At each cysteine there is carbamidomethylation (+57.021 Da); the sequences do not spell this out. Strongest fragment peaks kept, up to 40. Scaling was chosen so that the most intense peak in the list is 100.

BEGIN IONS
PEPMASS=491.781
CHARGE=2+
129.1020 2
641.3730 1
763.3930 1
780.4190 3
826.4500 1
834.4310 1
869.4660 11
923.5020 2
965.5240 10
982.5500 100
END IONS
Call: RANPNARAL, high
Mods: none | Monoisotopic mass: 981.5468 Da | Explained intensity: 82% | Backbone bonds with an ion: 3 of 8 | Protein match: Ankyrin-2 (ANK2, Q01484) | Order not fixed by the main ion series: A2-N3, P4-R7, A8-L9
Peak assignments: 982.5500 is precursor, 780.4190 is b(7), 826.4500 is y(8), 763.3930 is b(7)-NH3, 834.4310 is b(8)-NH3, 641.3730 is y(6)

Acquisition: Sample conditions: organism: Homo sapiens infected with Mycobacterium bovis BCG; strain: THP-1; material: macrophage-like cells (PMA-differentiated); treatment: infection with BCG-GFP; extract: HLA class I-bound peptides (W6/32 immunoprecipitation); fraction: pooled even HPLC fractions. The samples were not digested with a protease. MS instrument: Orbitrap Fusion Lumos.